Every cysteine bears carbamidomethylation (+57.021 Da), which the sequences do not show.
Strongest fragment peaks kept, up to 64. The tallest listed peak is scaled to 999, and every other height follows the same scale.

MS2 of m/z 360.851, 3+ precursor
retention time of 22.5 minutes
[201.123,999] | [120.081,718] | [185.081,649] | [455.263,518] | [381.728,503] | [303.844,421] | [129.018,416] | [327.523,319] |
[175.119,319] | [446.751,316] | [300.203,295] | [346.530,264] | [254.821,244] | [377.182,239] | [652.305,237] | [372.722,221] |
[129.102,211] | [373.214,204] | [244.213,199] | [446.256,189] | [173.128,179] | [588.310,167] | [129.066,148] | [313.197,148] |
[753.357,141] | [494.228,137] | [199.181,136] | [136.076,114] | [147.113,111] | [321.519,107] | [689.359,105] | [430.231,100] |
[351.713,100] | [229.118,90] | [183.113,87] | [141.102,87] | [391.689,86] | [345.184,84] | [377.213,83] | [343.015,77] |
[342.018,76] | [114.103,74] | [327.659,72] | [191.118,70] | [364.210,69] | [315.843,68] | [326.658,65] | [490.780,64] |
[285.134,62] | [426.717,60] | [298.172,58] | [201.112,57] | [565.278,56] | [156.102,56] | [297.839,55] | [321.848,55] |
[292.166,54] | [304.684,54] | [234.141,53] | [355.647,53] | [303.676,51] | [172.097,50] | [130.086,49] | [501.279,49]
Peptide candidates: {"DIVTSDM[+15.9949]KR": "99%"}
Elemental formula: C43H77N13O17S
Explained intensity: 23%
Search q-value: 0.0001
Ions assigned: 175.119 (y1) | 201.123 (a2) | 229.118 (b2) | 326.658 (y5^2) | 345.184 (y6-64^2) | 377.182 (y6^2) | 426.717 (y7^2) | 501.279 (y4-64) | 565.278 (y4) | 588.310 (y5-64) | 652.305 (y5) | 689.359 (y6-64) | 753.357 (y6)

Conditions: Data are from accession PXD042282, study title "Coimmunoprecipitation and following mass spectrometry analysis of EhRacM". Source organism: Entamoeba histolytica HM-1:IMSS. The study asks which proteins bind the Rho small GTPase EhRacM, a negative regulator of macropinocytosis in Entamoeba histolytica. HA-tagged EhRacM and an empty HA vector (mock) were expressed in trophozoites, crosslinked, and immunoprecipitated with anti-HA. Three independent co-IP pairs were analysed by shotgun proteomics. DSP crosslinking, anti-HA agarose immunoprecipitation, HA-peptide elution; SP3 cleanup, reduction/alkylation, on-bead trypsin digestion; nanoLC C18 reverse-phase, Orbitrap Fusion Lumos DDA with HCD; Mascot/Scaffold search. Conditions of this sample: strain: HM-1:IMSS; material: trophozoites; genotype: empty vector (pEhEx-HA mock); treatment: DSP crosslinking; medium: BIS medium; extract: anti-HA co-immunoprecipitation eluate. Cleavage enzyme: trypsin. Instrument for these spectra: Orbitrap Fusion Lumos.